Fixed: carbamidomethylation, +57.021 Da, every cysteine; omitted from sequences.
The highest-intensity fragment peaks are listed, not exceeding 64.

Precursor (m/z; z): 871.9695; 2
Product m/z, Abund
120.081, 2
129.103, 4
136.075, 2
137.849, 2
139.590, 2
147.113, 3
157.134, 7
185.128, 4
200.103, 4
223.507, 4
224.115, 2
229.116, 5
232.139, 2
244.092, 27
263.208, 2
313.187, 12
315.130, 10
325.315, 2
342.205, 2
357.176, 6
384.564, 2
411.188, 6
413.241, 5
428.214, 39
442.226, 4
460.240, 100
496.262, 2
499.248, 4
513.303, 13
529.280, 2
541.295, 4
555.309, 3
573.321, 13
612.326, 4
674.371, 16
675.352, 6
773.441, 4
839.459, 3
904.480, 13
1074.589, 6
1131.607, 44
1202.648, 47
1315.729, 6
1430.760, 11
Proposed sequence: LAQDIAGGLMVTLPSEK
Match probability: 99%
Other possibilities: none
Modifications: none
Theoretical neutral mass: 1741.9284 Da
Error: -2.3 ppm
Explained intensity: 90%
Cleavages seen: 12 of 16
Source protein: 4-hydroxybutyryl-CoA dehydratase (NVIE_017160, A0A060HL93)
Location: 380-396
Organism: Nitrososphaera viennensis
Residues whose order the peaks leave open: L1-A2, G8-L9, P14-E16
Fragment assignments: 147.11: y1 +K; 460.24: y4 +PSE; 573.32: y5 +L; 674.37: y6 +T; 773.44: y7 +V; 904.48: y8 +M; 1074.59: y10 +GL; 1131.61: y11 +G; 1202.65: y12 +A; 1315.73: y13 +I; 1430.76: y14 +D; 185.13: b2 +LA; 313.19: b3 +Q; 428.21: b4 +D; 541.30: b5 +I; 839.46: b9; 129.10: y1-H2O; 442.23: y4-H2O; 555.31: y5-H2O; 529.28: y10-NH3++; 411.19: b4-NH3; 157.13: a2; 513.30: a5; 200.10: int. AQ; 229.12: int. DI; 244.09: int. QD; 315.13: int. AQD; 357.18: int. QDI

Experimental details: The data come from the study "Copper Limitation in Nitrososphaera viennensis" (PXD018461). Derived from Nitrososphaera viennensis EN76. The sample: strain: EN76; material: cells; treatment: copper limitation (TETA chelator); time: 13 days; extract: TRIzol protein extract. The sample was digested using trypsin. Acquisition was done on Q Exactive Plus. The software merged each recognised isotope cluster into one peak at charge 1.